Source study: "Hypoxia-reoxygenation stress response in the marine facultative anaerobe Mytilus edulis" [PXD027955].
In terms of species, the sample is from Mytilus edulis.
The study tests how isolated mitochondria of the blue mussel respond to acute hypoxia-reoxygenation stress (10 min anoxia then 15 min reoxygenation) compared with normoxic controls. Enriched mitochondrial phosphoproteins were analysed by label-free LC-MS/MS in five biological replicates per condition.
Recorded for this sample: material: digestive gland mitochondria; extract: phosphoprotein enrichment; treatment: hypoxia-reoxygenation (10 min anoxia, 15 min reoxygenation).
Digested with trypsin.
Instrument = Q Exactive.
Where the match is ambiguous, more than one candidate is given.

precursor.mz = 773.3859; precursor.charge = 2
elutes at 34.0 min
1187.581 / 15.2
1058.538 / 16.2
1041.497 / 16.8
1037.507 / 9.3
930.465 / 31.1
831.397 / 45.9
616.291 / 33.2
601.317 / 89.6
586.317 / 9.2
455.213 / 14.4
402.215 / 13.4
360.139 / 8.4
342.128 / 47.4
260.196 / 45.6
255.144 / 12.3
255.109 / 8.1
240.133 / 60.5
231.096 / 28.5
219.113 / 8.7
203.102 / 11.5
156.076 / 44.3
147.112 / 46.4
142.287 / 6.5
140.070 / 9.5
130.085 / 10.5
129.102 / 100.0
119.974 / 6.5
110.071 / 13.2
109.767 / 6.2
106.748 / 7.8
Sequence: TEEKQVTEPEDIK (very strong)
Precursor error: +0.2 ppm | Matched intensity: 60% | Bond coverage: 7 of 12 | Protein match: SLC39A7 (MEDL_18803, A0A8S3R576) | Protein positions: 270-282 | Measured neutral mass: 1544.757 Da | Order taken from the database: T1-E2, V6-E8, P9-D11
Fragment assignments: y1-H2O (129.10); y1-NH3 (130.09); y1 (147.11); a2 (203.10); b2 (231.10); y2 (260.20); b3-H2O (342.13); b3 (360.14); int. PEDI (455.21); y5 (601.32); b5 (616.29); y9-NH3 (1041.50); y9 (1058.54)